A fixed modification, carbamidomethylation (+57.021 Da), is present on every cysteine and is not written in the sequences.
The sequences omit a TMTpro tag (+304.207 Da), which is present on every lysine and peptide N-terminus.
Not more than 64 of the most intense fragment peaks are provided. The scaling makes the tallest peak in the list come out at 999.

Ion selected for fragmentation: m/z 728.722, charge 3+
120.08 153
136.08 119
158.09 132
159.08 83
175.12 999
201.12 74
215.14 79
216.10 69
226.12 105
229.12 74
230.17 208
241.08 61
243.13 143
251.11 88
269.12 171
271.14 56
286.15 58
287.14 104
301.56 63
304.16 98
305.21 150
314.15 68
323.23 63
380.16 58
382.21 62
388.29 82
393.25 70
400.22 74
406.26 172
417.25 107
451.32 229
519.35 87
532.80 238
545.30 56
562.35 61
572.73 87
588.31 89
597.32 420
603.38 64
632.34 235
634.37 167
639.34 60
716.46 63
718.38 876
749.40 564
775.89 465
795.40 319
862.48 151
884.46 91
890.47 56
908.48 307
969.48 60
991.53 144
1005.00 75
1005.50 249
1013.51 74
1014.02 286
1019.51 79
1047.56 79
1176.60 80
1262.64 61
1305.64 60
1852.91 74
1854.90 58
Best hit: TIDDLEERLYSQLER
Confidence in the match: very high
Modifications: only the fixed ones
Chemical formula: C88[13C]7H155N23[15N]2O33
Calculated mass: 2183.1395 Da
Intensity explained: 70%
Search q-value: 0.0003
Protein: Isoform 3 of Tropomyosin alpha-3 chain (Tpm3, Q63610-3)
Protein positions: 216-230
Protein's organism: Rattus norvegicus
Neutral mass: 2183.144 Da
Residues the ladder does not order: none
Identified fragments: 136.08 (imm(Y)); 158.09 (y1-NH3); 175.12 (y1); 201.12 (ID-CO internal); 215.14 (LE-CO internal); 216.10 (SQ internal); 229.12 (ID internal); 243.13 (LE internal); 286.15 (y2-H2O); 287.14 (y2-NH3); 304.16 (y2); 305.21 (tag ion); 400.22 (y3-NH3); 406.26 (b1); 417.25 (y3); 519.35 (b2); 532.80 (y8^2); 545.30 (y4); 588.31 (y9-H2O^2); 597.32 (y9^2); 632.34 (y5); 634.37 (b3); 718.38 (y11^2); 749.40 (b4); 775.89 (y12^2); 795.40 (y6); 862.48 (b5); 884.46 (b12^2); 890.47 (y7-H2O); 908.48 (y7); 991.53 (b6); 1047.56 (y8-NH3); 1176.60 (y9-NH3); 1305.64 (y10-NH3)

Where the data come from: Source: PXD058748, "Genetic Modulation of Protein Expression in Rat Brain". Species sampled: Rattus norvegicus. Sample conditions: material: whole brain. Digestion: trypsin. Mass spectrometer Orbitrap Fusion, fragmentation HCD.